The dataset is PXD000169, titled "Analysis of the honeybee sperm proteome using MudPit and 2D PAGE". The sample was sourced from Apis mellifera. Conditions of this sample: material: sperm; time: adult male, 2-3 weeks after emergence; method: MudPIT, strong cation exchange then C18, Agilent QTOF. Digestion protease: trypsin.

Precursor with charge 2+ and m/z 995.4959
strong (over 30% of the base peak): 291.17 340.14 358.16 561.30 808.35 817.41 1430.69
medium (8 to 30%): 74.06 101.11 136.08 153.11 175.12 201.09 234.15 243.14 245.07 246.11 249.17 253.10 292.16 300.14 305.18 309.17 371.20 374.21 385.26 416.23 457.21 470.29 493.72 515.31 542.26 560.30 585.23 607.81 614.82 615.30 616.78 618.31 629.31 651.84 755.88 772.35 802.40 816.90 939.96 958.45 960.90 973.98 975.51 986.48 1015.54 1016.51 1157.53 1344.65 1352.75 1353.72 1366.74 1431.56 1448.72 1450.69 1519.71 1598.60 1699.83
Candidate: LEDLAYGGRPPSSSPATGSK
Posterior probability: 0.90
Chemical formula: C85H136N24O31
Monoisotopic mass: 1988.9803 Da
Precursor mass error: -1.6 ppm
Share of listed intensity explained: 44%
Bonds covered: 9 of 19
Source protein: 2-oxoglutarate dehydrogenase, mitochondrial (LOC413768, A0A7M7MNB4)
Protein positions: 1016-1035
Protein's organism: Apis mellifera
Neutral mass: 1988.977 Da
Order taken from the database: L1-E2, Y6-G7, G8-R9, P10-S14, P15-T17, S19-K20
Fragment ions: 74.06 = imm(T) | 101.11 = imm(K) | 234.15 = y2 | 243.14 = b2 | 246.11 = internal TGS | 291.17 = y3 | 358.16 = b3 | 374.21 = y4-H2O | 560.30 = y6 | 614.82 = y13^2+ | 629.31 = y7-H2O | 755.88 = b15-NH3^2+ | 816.90 = y17^2+ | 817.41 = y17^2+ M+1 | 958.45 = b9-NH3 | 975.51 = b9 | 986.48 = precursor-H2O^2+ | 1015.54 = y11 | 1430.69 = b14 | 1448.72 = y15 | 1519.71 = y16 | 1699.83 = b17